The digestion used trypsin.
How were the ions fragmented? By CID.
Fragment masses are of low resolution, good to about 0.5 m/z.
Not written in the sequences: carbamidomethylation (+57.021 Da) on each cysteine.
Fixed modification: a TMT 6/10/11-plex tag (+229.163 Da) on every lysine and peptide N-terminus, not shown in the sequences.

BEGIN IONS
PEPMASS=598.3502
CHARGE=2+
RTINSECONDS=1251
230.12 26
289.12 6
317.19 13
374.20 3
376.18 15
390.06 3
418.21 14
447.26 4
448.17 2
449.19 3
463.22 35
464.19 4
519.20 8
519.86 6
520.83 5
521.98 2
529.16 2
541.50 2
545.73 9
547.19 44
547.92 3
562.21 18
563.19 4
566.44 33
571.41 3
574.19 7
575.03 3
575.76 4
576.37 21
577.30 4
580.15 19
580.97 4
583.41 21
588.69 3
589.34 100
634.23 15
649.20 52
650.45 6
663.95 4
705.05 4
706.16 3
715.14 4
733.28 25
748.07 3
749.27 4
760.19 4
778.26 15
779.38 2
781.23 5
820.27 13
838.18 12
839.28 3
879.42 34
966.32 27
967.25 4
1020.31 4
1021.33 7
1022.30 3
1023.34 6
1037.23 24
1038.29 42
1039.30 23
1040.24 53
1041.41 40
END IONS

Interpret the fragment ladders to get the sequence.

The precursor ion at m/z 598.3502 carries charge 2+, so its neutral mass is 1194.686 Da.

From the C-terminus, the y series, with water plus one proton (19.018) as its origin:
y1 376.18: +357.16 = K(+229.16)
y2 463.22: +87.04 = S
y3 562.21: +98.99 = V
y4 649.20: +86.99 = S
y5 778.26: +129.06 = E
y6 879.42: +101.16 = T
From the last y ion to the whole peptide (MH+): 316.27 = S with the terminal +229.16

b ions read from the N-terminal end; the starting point is a proton (1.007):
b1 317.19: +316.18 = S with the terminal +229.16
b2 418.21: +101.02 = T
b3 547.19: +128.98 = E
b4 634.23: +87.04 = S
b5 733.28: +99.05 = V
b6 820.27: +86.99 = S
Mass difference, last b ion to MH+ minus H2O: 357.41 = K(+229.16)

The matching sequence is STESVSK, which has a calculated mass of 1194.686 Da.

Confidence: high
Fragment matches:
289.12  a1
317.19  b1
376.18  y1
418.21  b2
463.22  y2
464.19  y2 13C
519.20  a3
529.16  b3-H2O
547.19  b3
562.21  y3
563.19  y3 13C
589.34  p-H2O++
634.23  b4
649.20  y4
733.28  b5
778.26  y5
779.38  y5 13C
820.27  b6
879.42  y6